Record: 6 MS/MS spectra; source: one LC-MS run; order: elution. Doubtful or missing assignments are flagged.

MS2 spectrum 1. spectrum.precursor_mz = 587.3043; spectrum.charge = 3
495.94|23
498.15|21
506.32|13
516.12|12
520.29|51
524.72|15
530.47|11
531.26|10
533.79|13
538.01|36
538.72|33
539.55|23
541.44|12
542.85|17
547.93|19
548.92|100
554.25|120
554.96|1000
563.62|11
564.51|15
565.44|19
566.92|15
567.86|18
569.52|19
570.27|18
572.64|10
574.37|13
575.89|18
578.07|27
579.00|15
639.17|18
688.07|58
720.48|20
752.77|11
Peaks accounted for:
| m/z | ion |
|---|---|
| 688.07 | y11 2+ |
| 554.96 | prec-H3PO4 3+ |
Candidate: LGSQPIRAS[Phospho]NPDLRR [0.35] / LGS[Phospho]QPIRASNPDLRR [0.10]

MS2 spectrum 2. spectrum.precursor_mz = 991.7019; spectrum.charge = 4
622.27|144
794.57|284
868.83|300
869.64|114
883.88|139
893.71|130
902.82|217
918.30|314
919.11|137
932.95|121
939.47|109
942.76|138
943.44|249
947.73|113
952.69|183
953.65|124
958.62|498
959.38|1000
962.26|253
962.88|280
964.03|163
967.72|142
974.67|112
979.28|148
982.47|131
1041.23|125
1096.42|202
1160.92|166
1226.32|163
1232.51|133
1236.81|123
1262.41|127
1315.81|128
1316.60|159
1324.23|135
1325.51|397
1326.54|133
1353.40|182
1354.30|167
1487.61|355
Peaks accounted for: none made
Candidate: no reliable match

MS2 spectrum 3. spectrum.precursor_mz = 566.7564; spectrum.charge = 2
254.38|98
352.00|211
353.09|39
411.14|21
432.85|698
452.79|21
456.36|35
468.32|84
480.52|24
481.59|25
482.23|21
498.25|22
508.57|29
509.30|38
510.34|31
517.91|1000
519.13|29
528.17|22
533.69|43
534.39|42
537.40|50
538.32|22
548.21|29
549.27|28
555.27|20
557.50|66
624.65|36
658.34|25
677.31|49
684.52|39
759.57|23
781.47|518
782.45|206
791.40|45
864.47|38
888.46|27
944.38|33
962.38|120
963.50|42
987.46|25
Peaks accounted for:
| m/z | ion |
|---|---|
| 537.40 | y5 |
| 684.52 | y6 |
| 781.47 | y7 |
| 962.38 | y8 |
| 352.00 | b3 |
| 864.47 | y8-H3PO4 |
| 944.38 | y8-H2O |
| 432.85 | y8-H3PO4 2+ |
| 468.32 | y9-H3PO4 2+ |
| 254.38 | b3-H3PO4 |
| 498.25 | b5-H3PO4 |
| 555.27 | b6-H3PO4 |
| 759.57 | b8-H3PO4 |
| 888.46 | b9-H3PO4 |
| 517.91 | prec-H3PO4 2+ |
| 353.09 | b3 13C |
| 538.32 | y5 13C |
| 782.45 | y7 13C |
| 963.50 | y8 13C |
Candidate: VAT[Phospho]PFGGFEK [0.99]
Modifications: phosphorylation on T3 | Error: -1.7 ppm | Matched intensity: 83% | Stretches of unproven order: V1-A2, G6-K10

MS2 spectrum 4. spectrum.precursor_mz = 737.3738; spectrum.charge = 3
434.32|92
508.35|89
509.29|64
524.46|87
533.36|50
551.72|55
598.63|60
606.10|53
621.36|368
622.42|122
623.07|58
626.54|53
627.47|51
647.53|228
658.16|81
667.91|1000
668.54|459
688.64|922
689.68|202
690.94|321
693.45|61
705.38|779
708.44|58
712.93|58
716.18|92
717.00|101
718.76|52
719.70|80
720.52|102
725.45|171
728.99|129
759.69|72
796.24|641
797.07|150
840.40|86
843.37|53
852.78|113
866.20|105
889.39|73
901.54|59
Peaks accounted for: none made
Candidate: no peptide assigned

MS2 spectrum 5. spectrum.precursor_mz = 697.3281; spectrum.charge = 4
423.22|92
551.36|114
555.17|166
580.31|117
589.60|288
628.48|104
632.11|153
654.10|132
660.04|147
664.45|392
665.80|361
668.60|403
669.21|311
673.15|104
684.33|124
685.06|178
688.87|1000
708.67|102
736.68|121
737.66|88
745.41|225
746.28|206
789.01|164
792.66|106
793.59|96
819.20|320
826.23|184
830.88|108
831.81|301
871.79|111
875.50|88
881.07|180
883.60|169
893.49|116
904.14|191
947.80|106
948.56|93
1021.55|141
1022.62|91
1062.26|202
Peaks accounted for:
| m/z | ion |
|---|---|
| 423.22 | y3 |
| 551.36 | y4 |
| 664.45 | y5 |
| 893.49 | y7 |
| 1021.55 | y8 |
| 745.41 | b13 2+ |
| 819.20 | b14 2+ |
| 883.60 | b15 2+ |
| 589.60 | b15 3+ |
| 947.80 | b16 2+ |
| 632.11 | b16 3+ |
| 665.80 | b17 3+ |
| 1062.26 | b18 2+ |
| 789.01 | b20 3+ |
| 831.81 | b21 3+ |
| 830.88 | y13-H3PO4 2+ |
| 673.15 | prec-H3PO4 4+ |
| 1022.62 | y8 13C |
Candidate: KRIEGGSSNVFS[Phospho]M[Oxidation]FEQTQIQEFK [0.40] / KRIEGGSS[Phospho]NVFSM[Oxidation]FEQTQIQEFK [0.35] / KRIEGGS[Phospho]SNVFSM[Oxidation]FEQTQIQEFK [0.25]

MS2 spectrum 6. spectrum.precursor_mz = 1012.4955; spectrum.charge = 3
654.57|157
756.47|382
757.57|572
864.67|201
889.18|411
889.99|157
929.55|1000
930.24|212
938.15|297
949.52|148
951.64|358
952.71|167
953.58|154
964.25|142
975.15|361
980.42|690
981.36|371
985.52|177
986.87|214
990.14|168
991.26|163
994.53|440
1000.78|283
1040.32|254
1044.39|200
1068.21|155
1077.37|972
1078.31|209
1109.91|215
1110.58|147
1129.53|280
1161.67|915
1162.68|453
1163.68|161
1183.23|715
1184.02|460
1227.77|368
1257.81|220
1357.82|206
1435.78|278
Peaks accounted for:
| m/z | ion |
|---|---|
| 654.57 | y6 |
| 864.67 | y8 |
| 951.64 | y9 |
| 1161.67 | y11 |
| 1357.82 | y13 |
| 756.47 | b15 2+ |
| 938.15 | b18 2+ |
| 986.87 | b19 2+ |
| 889.18 | b18-H3PO4 2+ |
| 952.71 | y9 13C |
| 1162.68 | y11 13C |
Candidate: RASGAPEAEGPLSC[Carbamidomethyl]QS[Phospho]PVPISPLPTPSPR [0.70] / RAS[Phospho]GAPEAEGPLSC[Carbamidomethyl]QSPVPISPLPTPSPR [0.10] / RASGAPEAEGPLS[Phospho]C[Carbamidomethyl]QSPVPISPLPTPSPR [0.10]

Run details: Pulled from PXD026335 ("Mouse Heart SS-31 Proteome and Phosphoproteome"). The sample was prepared from Mus musculus. The study asks how aging changes the heart proteome and phosphoproteome in mice, and whether the mitochondria-targeted peptide elamipretide (SS-31) reverses these changes. Hearts from young mice, old mice, and old mice treated with elamipretide for 8 weeks were analysed by label-free shotgun proteomics. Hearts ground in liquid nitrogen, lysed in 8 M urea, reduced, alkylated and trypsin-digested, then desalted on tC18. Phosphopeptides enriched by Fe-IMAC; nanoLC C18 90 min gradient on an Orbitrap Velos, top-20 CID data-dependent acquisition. Conditions of this sample: material: heart; extract: phosphopeptide enrichment (Fe-IMAC); method: LTQ Orbitrap Velos, CID ion trap MS/MS. The digest was prepared with trypsin. Fragmentation used: CID. Fragment masses are of low resolution, good to about 0.5 m/z.